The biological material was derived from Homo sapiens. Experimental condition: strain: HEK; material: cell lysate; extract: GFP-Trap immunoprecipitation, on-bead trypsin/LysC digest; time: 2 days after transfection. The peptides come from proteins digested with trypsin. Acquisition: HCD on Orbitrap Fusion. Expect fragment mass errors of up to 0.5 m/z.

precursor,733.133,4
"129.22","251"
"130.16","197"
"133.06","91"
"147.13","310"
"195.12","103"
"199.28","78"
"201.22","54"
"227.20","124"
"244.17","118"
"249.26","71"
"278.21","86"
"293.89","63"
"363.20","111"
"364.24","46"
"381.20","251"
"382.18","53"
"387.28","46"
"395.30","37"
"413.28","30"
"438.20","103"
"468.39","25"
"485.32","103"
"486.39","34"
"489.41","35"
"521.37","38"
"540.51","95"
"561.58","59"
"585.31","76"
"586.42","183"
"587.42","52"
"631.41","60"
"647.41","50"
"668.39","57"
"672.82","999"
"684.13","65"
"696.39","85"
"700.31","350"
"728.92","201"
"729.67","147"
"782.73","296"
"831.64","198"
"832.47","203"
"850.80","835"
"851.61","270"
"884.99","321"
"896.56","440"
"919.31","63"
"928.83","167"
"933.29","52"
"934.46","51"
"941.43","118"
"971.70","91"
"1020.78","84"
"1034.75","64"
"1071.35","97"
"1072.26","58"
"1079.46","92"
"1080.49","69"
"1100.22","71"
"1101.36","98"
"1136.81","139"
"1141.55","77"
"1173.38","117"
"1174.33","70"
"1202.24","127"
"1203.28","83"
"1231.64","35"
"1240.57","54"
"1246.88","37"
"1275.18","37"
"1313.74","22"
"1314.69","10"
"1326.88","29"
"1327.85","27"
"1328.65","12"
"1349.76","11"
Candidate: DQHGFGFTVSGDRIVLVQSVRPGGAAMK
How sure: confident, 99%
Share of listed intensity explained: 47% | Bonds covered: 11 of 27 | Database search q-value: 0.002 | From protein: Rho guanine nucleotide exchange factor 11 (ARHGEF11, O15085) | Location: 53-80 | Protein's organism: Homo sapiens | Precursor neutral mass: 2928.503 Da | Residues the ladder does not order: D1-Q2, G6-F7, V9-D12, R13-V15, L16-R21, P22-A26
Annotation: 129.22 is y(1)-H2O | 147.13 is y(1) | 227.20 is b(2)-NH3 | 244.17 is b(2) | 278.21 is y(2) | 363.20 is b(3)-H2O | 381.20 is b(3) | 382.18 is b(3) M+1 | 395.30 is b(7) 2+ | 438.20 is b(4) | 561.58 is y(16) 3+ | 585.31 is b(5) | 631.41 is y(7) | 728.92 is parent-H2O 4+ | 782.73 is y(23) 3+ | 831.64 is y(24) 3+ or b(24)-H2O 3+ | 850.80 is y(25) 3+ | 884.99 is b(26) 3+ | 896.56 is y(26) 3+ | 928.83 is b(27) 3+ | 1020.78 is y(20) 2+ | 1071.35 is y(21) 2+ | 1173.38 is y(23) 2+ | 1231.64 is b(12)-NH3 | 1275.18 is y(25) 2+ | 1313.74 is y(13) | 1314.69 is y(13) M+1 | 1326.88 is b(26) 2+